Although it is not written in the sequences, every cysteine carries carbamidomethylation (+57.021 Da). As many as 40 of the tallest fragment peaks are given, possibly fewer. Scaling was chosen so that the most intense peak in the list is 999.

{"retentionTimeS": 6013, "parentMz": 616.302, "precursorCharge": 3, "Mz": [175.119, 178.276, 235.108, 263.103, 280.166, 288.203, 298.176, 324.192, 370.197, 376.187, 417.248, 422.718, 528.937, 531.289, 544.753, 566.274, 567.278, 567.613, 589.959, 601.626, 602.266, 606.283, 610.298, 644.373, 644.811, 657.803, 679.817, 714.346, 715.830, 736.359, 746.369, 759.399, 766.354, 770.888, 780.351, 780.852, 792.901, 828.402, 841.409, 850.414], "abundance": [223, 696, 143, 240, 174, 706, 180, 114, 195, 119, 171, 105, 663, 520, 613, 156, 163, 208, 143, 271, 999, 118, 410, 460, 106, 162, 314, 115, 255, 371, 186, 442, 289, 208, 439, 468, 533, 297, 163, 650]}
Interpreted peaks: 175.119 y1; 288.203 y2; 417.248 y3; 531.289 y4; 644.373 y5; 759.399 y6; 606.283 y10++; 679.817 y11++; 736.359 y12++; 792.901 y13++; 528.937 y13+++; 850.414 y14++; 567.278 y14+++; 263.103 b2; 376.187 b3; 841.409 y14-H2O++; 235.108 a2; 610.298 p-H2O+++; 567.613 y14+++ isotope
Top hit: FDLLFVVTDDINEIR, carrying a calcium ion in place of two protons (+37.947 Da) at an undetermined site
ID confidence: probable
From protein: DNA replication licensing factor MCM3 (MCM3, P24279)
Position in protein: 543-557

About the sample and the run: Organism(s): Saccharomyces cerevisiae. Crosslinking mass spectrometry was used to check the 3D organisation of the phosphorylated MCM2-7 double hexamer bound to Sld3-Sld7, especially the flexible Sld3/7 regions, in support of cryo-EM models. A single BS3-crosslinked preparation was digested and fractionated by size exclusion chromatography, and each fraction was analysed by LC-MS/MS, with some fractions injected twice. Sample details: run type: fraction series; material: purified MCM2-7 double hexamer-Sld3/Sld7 protein complex; treatment: BS3 crosslinking; dose: 5 mM BS3; extract: tryptic peptides, size exclusion enriched crosslinked peptides; fraction: SEC fraction 8. Digestion was done with trypsin. The instrument used was Orbitrap Fusion Lumos.